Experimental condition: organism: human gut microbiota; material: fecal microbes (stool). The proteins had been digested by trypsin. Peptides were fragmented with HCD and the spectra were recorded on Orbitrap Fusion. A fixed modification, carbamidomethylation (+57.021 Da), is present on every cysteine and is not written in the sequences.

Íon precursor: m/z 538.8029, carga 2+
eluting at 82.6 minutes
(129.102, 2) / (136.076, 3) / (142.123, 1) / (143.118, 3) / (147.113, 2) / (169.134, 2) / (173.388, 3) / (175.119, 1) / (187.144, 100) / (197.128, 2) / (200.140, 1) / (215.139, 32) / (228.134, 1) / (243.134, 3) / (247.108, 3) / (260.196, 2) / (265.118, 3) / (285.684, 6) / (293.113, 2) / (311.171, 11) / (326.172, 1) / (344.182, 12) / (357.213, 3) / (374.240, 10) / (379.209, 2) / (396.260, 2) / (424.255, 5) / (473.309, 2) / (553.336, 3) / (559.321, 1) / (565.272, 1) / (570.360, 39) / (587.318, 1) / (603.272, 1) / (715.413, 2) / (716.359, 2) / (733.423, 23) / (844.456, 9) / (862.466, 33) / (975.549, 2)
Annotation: 147.113 y1+ +K; 260.196 y2+ +L; 374.240 y3+ +N; 473.309 y4+ +V; 570.360 y5+ +P; 285.684 y5++; 733.423 y6+ +Y; 862.466 y7+ +E; 975.549 y8+ +L; 215.139 b2+ +TL; 344.182 b3+ +E; 129.102 y1-H2O+; 357.213 y3-NH3+; 553.336 y5-NH3+; 844.456 y7-H2O+; 197.128 b2-H2O+; 326.172 b3-H2O+; 187.144 a2+; 200.140 int NL-CO; 228.134 int NL; 243.134 int LE; 265.118 int EY-CO; 293.113 int EY; 311.171 int PVN; 424.255 int PVNL; 136.076 imm. Y
Sequence: TLEYPVNLK [secure]
Modified residues: none | Chemical formula: C50H81N11O15 | Theoretical neutral mass: 1075.5914 Da | Error: -0.1 ppm | Share of listed intensity explained: 92% | Order not shown by the fragments: none